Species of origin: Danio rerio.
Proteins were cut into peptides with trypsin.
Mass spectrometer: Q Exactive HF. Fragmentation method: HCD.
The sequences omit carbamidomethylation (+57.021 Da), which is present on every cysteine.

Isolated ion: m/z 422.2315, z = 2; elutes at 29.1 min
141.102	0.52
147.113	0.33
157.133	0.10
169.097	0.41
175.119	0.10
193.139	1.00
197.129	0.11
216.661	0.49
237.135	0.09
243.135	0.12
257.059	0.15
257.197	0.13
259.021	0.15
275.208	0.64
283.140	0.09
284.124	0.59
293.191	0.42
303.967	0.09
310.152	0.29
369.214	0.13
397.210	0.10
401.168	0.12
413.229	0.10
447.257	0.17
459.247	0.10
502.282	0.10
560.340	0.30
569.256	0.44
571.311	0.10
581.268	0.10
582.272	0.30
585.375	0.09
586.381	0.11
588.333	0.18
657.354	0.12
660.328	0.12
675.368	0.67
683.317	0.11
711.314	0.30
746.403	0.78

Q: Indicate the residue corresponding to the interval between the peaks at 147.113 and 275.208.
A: Difference 128.095, in line with lysine (K) (residue mass 128.095).

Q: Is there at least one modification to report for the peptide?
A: No, none to report.

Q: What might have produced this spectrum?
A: PADLGDKK (confident)

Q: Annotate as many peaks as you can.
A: a_2 (141.102), y_1 (147.113), b_2 (169.097), y_2-18 (257.197), y_2 (275.208), b_3 (284.124), a_4 (369.214), b_4 (397.210), internal-DLGD (401.168), precursor-18^2 (413.229), y_4 (447.257), y_5 (560.340), b_6 (569.256), y_6-18 (657.354), y_6 (675.368), y_7 (746.403)

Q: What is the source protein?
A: Arrestin 3a, retinal (X-arrestin) isoform X1 (arr3a, A0AC58GJK7), residues 111 to 118.

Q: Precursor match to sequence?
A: We calculate m/z 422.2322, so the error is -1.6 ppm.

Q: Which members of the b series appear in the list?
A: b2, b3, b4 and b6.

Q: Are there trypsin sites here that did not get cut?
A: Missed sites: 1, after K7.